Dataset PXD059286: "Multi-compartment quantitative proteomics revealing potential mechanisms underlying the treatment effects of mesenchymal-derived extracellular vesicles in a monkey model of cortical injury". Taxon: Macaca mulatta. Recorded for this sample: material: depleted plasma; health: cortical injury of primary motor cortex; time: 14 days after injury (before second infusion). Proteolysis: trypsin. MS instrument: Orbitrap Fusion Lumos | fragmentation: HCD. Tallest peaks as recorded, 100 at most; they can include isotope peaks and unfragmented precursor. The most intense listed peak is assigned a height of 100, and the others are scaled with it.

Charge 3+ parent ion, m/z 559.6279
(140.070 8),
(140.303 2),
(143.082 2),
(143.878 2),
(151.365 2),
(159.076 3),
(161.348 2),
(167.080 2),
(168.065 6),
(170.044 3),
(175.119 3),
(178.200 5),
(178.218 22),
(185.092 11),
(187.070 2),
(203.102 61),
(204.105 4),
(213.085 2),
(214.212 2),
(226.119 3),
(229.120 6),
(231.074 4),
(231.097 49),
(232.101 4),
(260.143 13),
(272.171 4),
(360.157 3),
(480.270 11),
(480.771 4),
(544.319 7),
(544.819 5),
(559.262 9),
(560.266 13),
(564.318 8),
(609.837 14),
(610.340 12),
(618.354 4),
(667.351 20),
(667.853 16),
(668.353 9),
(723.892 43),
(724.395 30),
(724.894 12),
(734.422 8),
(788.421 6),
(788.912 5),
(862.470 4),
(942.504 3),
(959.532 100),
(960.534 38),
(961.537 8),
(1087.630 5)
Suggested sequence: TELDMKPQGLELFR, 0.99
Precursor mass error: +0.9 ppm; Matched intensity: 82%; Bond coverage: 10 of 13; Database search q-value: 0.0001; Precursor neutral mass: 1675.862 Da; Order not fixed by the main ion series: G9-L10, E11-F13
Identified fragments: 175.119 y(1); 564.318 y(4); 734.422 y(6); 862.470 y(7); 959.532 y(8); 480.270 y(8)^2; 1087.630 y(9); 544.319 y(9)^2; 609.837 y(10)^2; 667.351 y(11)^2; 723.892 y(12)^2; 788.421 y(13)^2; 231.097 b(2); 942.504 y(8)-NH3; 213.085 b(2)-H2O; 203.102 a(2); 226.119 int(PQ); 229.120 int(LD); 260.143 int(MK); 360.157 int(LDM); 204.105 a(2) 13C; 232.101 b(2) 13C; 480.771 y(8)^2 13C; 544.819 y(9)^2 13C; 610.340 y(10)^2 13C; 667.853 y(11)^2 13C; 668.353 y(11)^2 13C2; 724.395 y(12)^2 13C; 724.894 y(12)^2 13C2; 960.534 y(8) 13C; 961.537 y(8) 13C2